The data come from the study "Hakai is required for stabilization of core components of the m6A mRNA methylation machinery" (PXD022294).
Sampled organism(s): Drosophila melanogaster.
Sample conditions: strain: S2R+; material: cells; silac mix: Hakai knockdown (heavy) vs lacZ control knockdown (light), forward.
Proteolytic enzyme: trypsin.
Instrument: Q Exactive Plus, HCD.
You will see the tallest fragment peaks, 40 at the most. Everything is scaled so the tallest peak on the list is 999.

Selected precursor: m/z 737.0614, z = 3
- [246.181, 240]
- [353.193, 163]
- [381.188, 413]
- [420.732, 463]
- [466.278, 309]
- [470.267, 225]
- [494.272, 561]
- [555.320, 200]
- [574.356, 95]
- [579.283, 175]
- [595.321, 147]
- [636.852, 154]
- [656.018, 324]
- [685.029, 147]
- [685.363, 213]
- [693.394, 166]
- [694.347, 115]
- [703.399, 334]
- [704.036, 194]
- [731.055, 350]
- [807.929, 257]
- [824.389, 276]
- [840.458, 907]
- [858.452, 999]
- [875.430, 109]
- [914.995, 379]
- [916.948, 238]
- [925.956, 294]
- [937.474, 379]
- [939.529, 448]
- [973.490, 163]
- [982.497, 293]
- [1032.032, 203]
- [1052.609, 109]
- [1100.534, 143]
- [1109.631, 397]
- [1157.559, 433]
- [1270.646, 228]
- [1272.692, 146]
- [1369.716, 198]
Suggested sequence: VGSHITGGDLYGLVHENTLVK
Reliability: 0.99
Other contenders: none
Formula: C98H157N27O31; Calculated monoisotopic mass: 2208.1539 Da; Error: +3.8 ppm; Matched intensity: 99%; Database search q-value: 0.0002; From protein: V-type proton ATPase catalytic subunit A isoform 2 (Vha68-2, Q27331); Precursor neutral mass: 2208.162 Da; Residues whose order the peaks leave open: G7-D9
Annotated peaks: 246.181 y2 +VK, 574.356 y5 +NTL, 703.399 y6 +E, 840.458 y7 +H, 420.732 y7²⁺, 939.529 y8 +V, 470.267 y8²⁺, 1052.609 y9 +L, 1109.631 y10 +G, 555.320 y10²⁺, 1272.692 y11 +Y, 636.852 y11²⁺, 693.394 y12²⁺ +L, 807.929 y15²⁺ +GGD, 858.452 y16²⁺ +T, 914.995 y17²⁺ +I, 656.018 y18³⁺ +H, 685.029 y19³⁺ +S, 704.036 y20³⁺ +G, 381.188 b4, 494.272 b5 +I, 595.321 b6 +T, 824.389 b9 +GGD, 937.474 b10 +L, 1100.534 b11 +Y, 1157.559 b12 +G, 579.283 b12²⁺, 1270.646 b13 +L, 1369.716 b14 +V, 685.363 b14²⁺, 875.430 b17²⁺ +HEN, 925.956 b18²⁺ +T, 982.497 b19²⁺ +L, 1032.032 b20²⁺ +V, 916.948 b18-H2O²⁺, 973.490 b19-H2O²⁺, 353.193 a4, 466.278 a5, 731.055 prec-H2O³⁺